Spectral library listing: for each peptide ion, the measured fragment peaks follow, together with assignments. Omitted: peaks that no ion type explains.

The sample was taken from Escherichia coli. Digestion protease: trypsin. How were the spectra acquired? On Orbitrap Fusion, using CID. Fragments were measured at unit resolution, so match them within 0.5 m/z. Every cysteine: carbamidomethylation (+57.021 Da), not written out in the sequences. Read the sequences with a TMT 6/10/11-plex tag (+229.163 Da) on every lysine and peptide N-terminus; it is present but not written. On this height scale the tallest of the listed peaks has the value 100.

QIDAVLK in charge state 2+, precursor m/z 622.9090
330.25	9	a_1
358.22	30	b_1
376.27	27	y_1
443.22	5	a_2
471.22	14	b_2
489.35	27	y_2
490.25	3	y_2 iso1
586.45	100	b_3
588.32	12	y_3
589.20	2	y_3 iso1
614.08	34	parent-H2O++
657.36	15	b_4
658.32	3	b_4 iso1
659.44	85	y_4
660.49	20	y_4 iso1
728.40	3	a_5
756.43	32	b_5
774.46	37	y_5
869.51	22	b_6
887.55	47	y_6
888.48	5	y_6 iso1
Probability correct: 0.99